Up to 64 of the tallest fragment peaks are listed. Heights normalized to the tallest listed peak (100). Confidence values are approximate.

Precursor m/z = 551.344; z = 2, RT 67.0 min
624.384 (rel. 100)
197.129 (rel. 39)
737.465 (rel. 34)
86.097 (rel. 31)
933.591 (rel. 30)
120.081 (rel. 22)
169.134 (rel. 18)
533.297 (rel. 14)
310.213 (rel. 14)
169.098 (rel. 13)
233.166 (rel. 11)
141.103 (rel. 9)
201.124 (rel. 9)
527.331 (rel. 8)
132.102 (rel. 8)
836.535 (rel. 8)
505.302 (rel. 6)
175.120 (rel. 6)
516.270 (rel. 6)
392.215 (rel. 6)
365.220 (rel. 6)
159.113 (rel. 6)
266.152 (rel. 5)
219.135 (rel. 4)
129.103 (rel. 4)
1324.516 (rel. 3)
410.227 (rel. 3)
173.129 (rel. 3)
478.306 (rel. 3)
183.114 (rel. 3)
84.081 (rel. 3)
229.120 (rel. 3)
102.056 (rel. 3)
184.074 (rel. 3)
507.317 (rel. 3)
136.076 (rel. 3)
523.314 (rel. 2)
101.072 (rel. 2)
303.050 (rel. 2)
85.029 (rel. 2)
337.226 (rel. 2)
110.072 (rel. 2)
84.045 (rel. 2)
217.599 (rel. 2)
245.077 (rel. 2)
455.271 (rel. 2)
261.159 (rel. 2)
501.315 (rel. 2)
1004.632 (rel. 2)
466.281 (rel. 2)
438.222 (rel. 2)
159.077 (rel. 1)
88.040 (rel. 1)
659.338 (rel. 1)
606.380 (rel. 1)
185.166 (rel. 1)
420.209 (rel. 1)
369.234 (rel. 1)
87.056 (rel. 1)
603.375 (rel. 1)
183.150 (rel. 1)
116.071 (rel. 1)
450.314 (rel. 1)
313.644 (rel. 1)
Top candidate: PAPVLPPAALR, high
Modified residues: none; Intensity explained: 66%; Bonds covered: 7 of 10; Protein's organism: Homo sapiens
Marked peaks:
624.384,y6+
197.129,internal-PV
737.465,y7+
86.097,immonium L/I
933.591,y9+
169.134,internal-PV-CO
310.213,internal-PVL
169.098,b2+
141.103,a2+
527.331,y5+
836.535,y8+
175.120,y1+
365.220,b4+
266.152,b3+
478.306,b5+
337.226,a4+
1004.632,y10+
369.234,y7++

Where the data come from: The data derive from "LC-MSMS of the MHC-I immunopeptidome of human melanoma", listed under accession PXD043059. Source organism: Homo sapiens. The analysis was done without digesting the sample with a protease. Which instrument? orbitrap.